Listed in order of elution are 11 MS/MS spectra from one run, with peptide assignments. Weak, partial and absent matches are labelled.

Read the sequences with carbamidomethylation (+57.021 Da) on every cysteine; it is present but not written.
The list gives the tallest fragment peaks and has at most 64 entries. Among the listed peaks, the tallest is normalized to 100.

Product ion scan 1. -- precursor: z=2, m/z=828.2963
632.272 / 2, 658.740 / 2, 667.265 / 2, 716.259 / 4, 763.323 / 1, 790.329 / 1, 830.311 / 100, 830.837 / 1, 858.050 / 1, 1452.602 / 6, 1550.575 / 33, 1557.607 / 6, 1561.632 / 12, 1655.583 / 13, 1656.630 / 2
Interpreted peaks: no assignments
Candidates: not identified

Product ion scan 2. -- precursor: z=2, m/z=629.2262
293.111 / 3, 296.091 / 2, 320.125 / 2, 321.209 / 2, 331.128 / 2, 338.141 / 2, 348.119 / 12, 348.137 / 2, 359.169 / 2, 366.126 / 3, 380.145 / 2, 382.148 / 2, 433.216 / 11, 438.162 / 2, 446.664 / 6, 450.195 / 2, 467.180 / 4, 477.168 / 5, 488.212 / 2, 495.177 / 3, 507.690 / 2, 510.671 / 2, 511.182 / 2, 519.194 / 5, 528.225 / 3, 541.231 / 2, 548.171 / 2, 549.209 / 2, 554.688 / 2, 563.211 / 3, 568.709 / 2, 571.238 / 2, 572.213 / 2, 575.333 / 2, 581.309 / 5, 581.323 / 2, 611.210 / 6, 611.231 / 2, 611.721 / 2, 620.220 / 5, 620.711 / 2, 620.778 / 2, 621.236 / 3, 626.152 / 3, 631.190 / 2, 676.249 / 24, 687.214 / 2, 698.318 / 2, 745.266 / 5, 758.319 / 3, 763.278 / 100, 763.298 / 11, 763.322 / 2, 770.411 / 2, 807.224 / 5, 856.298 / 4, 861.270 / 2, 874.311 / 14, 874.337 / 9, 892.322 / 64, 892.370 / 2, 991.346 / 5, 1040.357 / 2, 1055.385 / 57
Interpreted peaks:
293.11: internal YE
348.12: b3-H2O
359.17: y3-NH3
366.13: b3
380.15: internal SYE
433.22: y4
446.66: y7++
467.18: a4
495.18: b4
519.19: y8-H2O++
620.22: precursor-H2O++
620.71: precursor-NH3++
676.25: y5
745.27: y6-H2O
763.28: y6
807.22: b6-H2O
874.31: y7-H2O
892.32: y7
1055.39: y8
Candidates:
#1 DSYESY(ph)GNSR - 99%
Bonds covered: 5 of 9
Order not fixed by the main ion series: D1-S2, G7-R10

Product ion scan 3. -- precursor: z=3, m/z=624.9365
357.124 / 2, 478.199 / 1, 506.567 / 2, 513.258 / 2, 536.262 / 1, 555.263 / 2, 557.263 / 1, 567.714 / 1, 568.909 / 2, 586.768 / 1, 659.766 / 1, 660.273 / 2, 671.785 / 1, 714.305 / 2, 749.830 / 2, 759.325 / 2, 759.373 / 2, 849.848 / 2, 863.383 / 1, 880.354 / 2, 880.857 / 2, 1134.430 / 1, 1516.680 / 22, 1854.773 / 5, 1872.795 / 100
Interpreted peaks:
357.12: b2
478.20: b7++
555.26: y4
659.77: b10++
660.27: b10++ M+1
749.83: y12-H2O++
849.85: b13++
880.35: y13++
880.86: y13++ M+1
1516.68: y12
1872.80: precursor
Candidates:
#1 IY(ph)PSREEYEAHQDR - 90%
Bonds covered: 5 of 13
Order not fixed by the main ion series: P3-E7, Y8-A10, H11-D13

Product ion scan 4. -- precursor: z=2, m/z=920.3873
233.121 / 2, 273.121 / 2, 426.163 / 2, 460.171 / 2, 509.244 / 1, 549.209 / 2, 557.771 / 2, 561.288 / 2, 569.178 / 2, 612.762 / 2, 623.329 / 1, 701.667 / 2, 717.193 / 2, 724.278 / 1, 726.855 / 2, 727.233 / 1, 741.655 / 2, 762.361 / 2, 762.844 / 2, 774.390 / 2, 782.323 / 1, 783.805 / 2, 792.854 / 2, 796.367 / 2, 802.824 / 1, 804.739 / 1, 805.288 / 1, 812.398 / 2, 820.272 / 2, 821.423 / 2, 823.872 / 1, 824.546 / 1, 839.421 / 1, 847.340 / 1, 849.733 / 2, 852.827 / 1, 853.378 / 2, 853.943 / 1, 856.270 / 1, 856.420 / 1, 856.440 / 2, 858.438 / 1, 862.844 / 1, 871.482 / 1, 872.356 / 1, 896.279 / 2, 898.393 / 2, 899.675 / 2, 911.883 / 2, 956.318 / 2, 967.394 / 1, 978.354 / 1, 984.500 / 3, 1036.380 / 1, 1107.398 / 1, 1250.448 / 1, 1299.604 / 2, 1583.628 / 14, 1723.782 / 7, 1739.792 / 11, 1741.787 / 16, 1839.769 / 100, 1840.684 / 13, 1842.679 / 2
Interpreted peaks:
273.12: b3
509.24: y4
727.23: b7
839.42: y7-NH3
856.27: b8
856.44: y7
984.50: y8
1299.60: y11
1839.77: precursor
Candidates:
#1 NSATS(ph)ADEQPHIGNYR - 40%
#2 NSAT(ph)SADEQPHIGNYR - 30%
#3 NS(ph)ATSADEQPHIGNYR - 20%
Same sequence; the site is what is uncertain.

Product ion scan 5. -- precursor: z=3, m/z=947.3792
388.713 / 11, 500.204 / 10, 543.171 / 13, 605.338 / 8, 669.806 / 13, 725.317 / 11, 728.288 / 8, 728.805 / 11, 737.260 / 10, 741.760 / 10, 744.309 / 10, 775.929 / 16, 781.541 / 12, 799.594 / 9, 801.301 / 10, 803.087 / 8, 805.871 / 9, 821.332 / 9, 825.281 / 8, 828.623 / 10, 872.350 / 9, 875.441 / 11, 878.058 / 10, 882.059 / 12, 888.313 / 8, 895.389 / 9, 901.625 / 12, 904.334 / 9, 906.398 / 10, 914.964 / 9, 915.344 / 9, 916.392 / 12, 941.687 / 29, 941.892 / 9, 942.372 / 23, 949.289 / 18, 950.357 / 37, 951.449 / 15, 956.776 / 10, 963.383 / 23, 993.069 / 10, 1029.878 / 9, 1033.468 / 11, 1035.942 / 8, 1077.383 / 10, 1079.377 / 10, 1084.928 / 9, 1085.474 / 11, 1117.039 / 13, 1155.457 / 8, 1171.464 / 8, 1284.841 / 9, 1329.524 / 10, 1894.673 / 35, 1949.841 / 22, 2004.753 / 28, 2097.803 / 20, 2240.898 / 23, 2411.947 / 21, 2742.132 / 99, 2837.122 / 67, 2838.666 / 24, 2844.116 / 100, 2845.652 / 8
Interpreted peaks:
500.20: b5
725.32: b8-H2O
941.69: precursor-NH3+++
1035.94: y18-H3PO4++
1084.93: y18++
2097.80: y17
2411.95: y21
Candidates:
#1 SPDEATAADQESEDDLSAS(ph)RTS(ph)LER - 10%
#2 SPDEATAADQESEDDLS(ph)ASRTS(ph)LER - 10%
#3 SPDEATAADQESEDDLS(ph)AS(ph)RTSLER - 10%
#4 SPDEATAADQESEDDLSASRT(ph)S(ph)LER - 5%
Same sequence; the site is what is uncertain.

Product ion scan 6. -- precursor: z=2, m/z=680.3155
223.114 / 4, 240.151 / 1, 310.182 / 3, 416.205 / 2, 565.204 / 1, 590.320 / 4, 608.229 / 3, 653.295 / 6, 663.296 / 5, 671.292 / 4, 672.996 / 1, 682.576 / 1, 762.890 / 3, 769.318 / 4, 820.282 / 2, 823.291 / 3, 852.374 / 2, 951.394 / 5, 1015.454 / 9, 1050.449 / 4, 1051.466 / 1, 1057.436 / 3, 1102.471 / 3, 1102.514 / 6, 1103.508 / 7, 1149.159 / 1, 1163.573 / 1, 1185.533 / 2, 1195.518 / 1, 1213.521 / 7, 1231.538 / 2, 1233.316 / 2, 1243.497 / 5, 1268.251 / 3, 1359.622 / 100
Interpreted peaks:
310.18: y2
951.39: b7
1015.45: y7
1050.45: b8
1102.47: y8
1185.53: a9
1195.52: b9-H2O
1213.52: b9
1231.54: y9
1359.62: precursor
Candidates:
#1 KESY(ph)SIYVYK - 60%
#2 KESYSIY(ph)VYK - 40%
Same sequence; the site is what is uncertain.

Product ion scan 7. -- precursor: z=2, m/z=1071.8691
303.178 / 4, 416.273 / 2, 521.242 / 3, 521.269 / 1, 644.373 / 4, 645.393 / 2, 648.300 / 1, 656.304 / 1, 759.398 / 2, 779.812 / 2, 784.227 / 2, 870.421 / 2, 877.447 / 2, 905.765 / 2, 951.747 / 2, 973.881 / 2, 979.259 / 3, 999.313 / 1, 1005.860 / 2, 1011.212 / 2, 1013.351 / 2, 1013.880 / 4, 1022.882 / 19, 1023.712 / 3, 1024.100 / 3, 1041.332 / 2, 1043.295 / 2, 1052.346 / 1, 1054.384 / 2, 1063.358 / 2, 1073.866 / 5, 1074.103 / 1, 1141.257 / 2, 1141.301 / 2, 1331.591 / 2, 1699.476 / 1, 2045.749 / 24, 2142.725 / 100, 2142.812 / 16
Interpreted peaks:
303.18: y2
644.37: y5
759.40: y6
870.42: y7-H2O
1011.21: b8
1022.88: precursor-H3PO4++
1063.36: precursor-NH3++
2142.73: precursor
Candidates:
#1 TS(ph)SDDES(ph)EEDEDDLLQR - 30%
#2 TSS(ph)DDES(ph)EEDEDDLLQR - 25%
#3 T(ph)SSDDES(ph)EEDEDDLLQR - 15%
#4 TS(ph)S(ph)DDESEEDEDDLLQR - 10%
Same sequence; the site is what is uncertain.

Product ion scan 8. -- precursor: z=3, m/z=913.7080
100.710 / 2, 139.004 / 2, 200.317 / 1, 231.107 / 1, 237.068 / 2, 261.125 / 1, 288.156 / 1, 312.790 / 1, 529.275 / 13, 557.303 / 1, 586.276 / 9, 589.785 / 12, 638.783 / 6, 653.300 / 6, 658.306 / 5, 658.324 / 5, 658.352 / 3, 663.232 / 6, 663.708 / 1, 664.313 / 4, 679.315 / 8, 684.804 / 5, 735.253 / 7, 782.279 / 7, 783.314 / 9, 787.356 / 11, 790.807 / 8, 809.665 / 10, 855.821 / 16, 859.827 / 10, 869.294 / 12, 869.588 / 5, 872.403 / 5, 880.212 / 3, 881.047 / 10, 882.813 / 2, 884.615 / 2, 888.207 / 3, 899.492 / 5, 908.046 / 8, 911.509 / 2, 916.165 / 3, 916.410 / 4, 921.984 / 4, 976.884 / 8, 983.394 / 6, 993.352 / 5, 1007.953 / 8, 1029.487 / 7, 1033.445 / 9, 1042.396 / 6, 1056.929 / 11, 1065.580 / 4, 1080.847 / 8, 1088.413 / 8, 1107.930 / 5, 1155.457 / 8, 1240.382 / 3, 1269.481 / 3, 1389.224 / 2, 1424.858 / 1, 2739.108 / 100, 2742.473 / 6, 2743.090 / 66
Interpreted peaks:
529.28: y4
653.30: y10++
658.32: y5
658.35: b6
782.28: b13++
787.36: y6
855.82: b14++
881.05: precursor-H3PO4+++
908.05: precursor-NH3+++
916.41: y7
976.88: b16++
1029.49: y8
1033.45: b9-H2O
1056.93: b18-H3PO4++
2739.11: precursor
Candidates:
#1 LESTARPS(ph)ES(ph)SEEFLEEEPEQR - 20%
#2 LESTARPS(ph)ESS(ph)EEFLEEEPEQR - 20%
#3 LESTARPSES(ph)S(ph)EEFLEEEPEQR - 15%
#4 LES(ph)TARPS(ph)ESSEEFLEEEPEQR - 15%
Same sequence; the site is what is uncertain.

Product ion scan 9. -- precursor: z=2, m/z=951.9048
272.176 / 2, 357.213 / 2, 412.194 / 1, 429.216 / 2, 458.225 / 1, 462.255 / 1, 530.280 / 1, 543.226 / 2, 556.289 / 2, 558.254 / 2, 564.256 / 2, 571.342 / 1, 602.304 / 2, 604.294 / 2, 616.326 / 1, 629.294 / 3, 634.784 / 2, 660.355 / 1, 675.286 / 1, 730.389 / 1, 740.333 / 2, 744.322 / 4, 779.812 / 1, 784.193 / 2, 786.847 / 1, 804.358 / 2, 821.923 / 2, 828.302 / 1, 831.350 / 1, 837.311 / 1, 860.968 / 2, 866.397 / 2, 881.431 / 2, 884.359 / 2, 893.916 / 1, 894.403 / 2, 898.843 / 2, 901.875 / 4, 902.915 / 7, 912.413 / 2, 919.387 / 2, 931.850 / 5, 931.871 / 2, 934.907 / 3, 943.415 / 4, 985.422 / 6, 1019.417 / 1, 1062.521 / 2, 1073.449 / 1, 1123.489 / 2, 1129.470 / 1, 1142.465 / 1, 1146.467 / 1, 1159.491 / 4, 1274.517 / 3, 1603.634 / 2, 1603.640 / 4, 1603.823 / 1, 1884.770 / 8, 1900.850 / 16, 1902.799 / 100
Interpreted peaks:
272.18: a2
357.21: y3-H2O
429.22: b3
462.26: y4
558.25: b4
629.29: b5
660.36: y6
744.32: b6
831.35: b7
884.36: y8
902.92: precursor-H3PO4++
985.42: y9
1019.42: b9
1142.47: y11-NH3
1159.49: y11
1274.52: y12
1603.64: y15
1902.80: precursor
Candidates:
#1 WLEEADSSTGS(ph)PTSIDK - 80%
#2 WLEEADSSTGSPT(ph)SIDK - 5%
#3 WLEEADSST(ph)GSPTSIDK - 5%
Same sequence; the site is what is uncertain.

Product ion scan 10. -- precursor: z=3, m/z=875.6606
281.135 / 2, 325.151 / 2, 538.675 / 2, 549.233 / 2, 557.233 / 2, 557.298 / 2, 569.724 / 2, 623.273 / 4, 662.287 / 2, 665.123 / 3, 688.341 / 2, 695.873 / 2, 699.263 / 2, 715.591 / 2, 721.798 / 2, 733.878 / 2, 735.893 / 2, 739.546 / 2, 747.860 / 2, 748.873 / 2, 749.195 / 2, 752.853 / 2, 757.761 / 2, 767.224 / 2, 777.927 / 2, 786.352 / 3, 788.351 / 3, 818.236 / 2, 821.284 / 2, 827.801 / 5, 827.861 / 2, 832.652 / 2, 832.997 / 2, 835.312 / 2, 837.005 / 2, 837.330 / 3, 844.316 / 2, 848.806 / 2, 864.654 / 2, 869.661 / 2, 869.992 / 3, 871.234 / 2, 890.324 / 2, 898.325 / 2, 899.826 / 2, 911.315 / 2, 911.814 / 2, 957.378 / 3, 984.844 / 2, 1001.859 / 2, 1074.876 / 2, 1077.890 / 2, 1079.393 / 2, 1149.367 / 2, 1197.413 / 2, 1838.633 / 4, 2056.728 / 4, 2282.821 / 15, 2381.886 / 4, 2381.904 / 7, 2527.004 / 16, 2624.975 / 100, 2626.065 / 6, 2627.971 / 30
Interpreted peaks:
325.15: b3-H2O
557.23: b8++
623.27: y5
786.35: y6
832.65: y19+++
869.66: precursor-H2O+++
869.99: precursor-NH3+++
890.32: y14-H2O++
911.32: b14-H2O++
911.81: b14-NH3++
957.38: b7
1001.86: b15++
1197.41: b18++
2282.82: y17
2381.89: y18
2624.98: precursor
Candidates:
#1 ENVEY(ph)IEREES(ph)DGEYDEFGR - 60%
#2 ENVEY(ph)IEREESDGEY(ph)DEFGR - 25%
Same sequence; the site is what is uncertain.

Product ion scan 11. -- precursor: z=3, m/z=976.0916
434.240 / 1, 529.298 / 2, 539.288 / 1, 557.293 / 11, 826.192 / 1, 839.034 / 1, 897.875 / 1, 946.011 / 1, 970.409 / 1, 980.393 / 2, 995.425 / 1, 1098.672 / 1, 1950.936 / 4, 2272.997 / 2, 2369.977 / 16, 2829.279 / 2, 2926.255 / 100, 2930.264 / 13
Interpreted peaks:
529.30: a6
539.29: b6-H2O
557.29: b6
970.41: b18++
2369.98: y20
2926.26: precursor
Candidates:
#1 TGDLGIPPNPEDRSPS(ph)PEPIY(ph)NSEGK - 10%
#2 TGDLGIPPNPEDRS(ph)PSPEPIY(ph)NSEGK - 10%
#3 TGDLGIPPNPEDRS(ph)PS(ph)PEPIYNSEGK - 10%
#4 TGDLGIPPNPEDRS(ph)PSPEPIYNS(ph)EGK - 10%
Same sequence; the site is what is uncertain.

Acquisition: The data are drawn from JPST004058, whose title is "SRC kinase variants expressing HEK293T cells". Species sampled: Homo sapiens. Sample details: strain: HEK293T; material: cell lysate; extract: TiO2 phosphopeptide enrichment. Digestion of the proteins employed trypsin.